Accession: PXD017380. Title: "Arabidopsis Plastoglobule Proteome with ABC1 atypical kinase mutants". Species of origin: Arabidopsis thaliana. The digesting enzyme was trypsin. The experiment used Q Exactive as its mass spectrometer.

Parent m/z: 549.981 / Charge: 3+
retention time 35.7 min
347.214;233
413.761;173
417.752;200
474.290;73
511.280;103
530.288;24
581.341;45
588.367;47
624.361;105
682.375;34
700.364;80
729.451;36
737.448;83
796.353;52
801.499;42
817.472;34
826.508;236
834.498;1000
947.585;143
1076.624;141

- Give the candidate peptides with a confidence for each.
  1. NGISSLELPLIQHAR, 99%

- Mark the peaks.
  417.75 → y7++
474.29 → y8++
511.28 → y4
624.36 → y5
737.45 → y6
817.47 → y7-NH3
834.50 → y7
947.59 → y8
1076.62 → y9

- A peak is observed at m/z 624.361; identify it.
  That peak, m/z 624.361, is y5: the last 5 residues (IQHAR), charge 1+.

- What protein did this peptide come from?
  Uroporphyrinogen-III synthase, chloroplastic (UROS, O48721), residues 86 to 100; the same sequence is also encoded elsewhere (other genes: 2).

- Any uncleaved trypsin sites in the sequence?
  No site was missed.

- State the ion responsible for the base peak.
  The signal at m/z 834.498 is annotated y7: the last 7 residues (PLIQHAR), charge 1+.